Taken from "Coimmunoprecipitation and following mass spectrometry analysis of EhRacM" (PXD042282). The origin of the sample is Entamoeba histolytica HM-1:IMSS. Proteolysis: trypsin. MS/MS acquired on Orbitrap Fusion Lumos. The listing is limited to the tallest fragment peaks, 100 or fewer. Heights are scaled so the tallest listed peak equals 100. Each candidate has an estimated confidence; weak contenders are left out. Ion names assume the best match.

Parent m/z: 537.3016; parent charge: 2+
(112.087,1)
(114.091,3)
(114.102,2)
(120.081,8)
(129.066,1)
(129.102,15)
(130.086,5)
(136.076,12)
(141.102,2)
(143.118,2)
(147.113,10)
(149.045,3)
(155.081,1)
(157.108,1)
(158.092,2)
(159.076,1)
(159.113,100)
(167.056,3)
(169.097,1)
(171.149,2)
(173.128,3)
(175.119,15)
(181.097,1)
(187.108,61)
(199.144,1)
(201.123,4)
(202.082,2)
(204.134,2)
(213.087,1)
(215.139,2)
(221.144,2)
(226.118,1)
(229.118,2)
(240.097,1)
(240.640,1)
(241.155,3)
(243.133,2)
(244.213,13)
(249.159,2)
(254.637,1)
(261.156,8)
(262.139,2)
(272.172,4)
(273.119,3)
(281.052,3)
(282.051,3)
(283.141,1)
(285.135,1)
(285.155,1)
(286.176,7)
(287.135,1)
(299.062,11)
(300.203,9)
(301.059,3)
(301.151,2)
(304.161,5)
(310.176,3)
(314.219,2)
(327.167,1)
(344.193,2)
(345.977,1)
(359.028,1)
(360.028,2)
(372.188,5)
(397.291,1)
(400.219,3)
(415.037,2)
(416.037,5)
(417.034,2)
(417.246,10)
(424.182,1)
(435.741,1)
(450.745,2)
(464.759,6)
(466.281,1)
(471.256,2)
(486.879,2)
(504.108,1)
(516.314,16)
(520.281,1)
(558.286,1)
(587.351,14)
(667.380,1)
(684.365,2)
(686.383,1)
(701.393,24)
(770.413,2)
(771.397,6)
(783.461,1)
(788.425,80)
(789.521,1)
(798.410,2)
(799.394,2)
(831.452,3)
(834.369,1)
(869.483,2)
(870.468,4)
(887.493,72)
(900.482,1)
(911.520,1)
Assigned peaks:
175.119: y1 +R
304.161: y2 +E
417.246: y3 +I
516.314: y4 +V
587.351: y5 +A
701.393: y6 +N
788.425: y7 +S
887.493: y8 +V
187.108: b2 +SV
286.176: b3 +V
558.286: b6 +SNA
157.108: y1-18
158.092: y1-17
287.135: y2-17
400.219: y3-17
684.365: y6-17
770.413: y7-18
771.397: y7-17
869.483: y8-18
870.468: y8-17
435.741: y8-17^2
169.097: b2-18
159.113: a2
171.149: int(VV-28)
199.144: int(VV)
202.082: int(SN)
215.139: int(IE-28)
243.133: int(IE)
273.119: int(SNA)
283.141: int(VSN-18)
285.155: int(NAV)
301.151: int(VSN)
372.188: int(VSNA)
112.087: immonium R-17
Likeliest peptide: SVVSNAVIER (confidence 0.99)
Chemical formula: C45H80N14O16
Monoisotopic mass: 1072.5877 Da
Mass error: +0.9 ppm
Matched intensity: 69%
Cleavages seen: 8 of 9
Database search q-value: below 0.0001
Source protein: adenylyl-sulfate kinase (EHI_179080, C4LUW9)
Position in protein: 316-325
Protein's organism: Entamoeba histolytica
Observed mass: 1072.589 Da
Order not shown by the fragments: S1-V2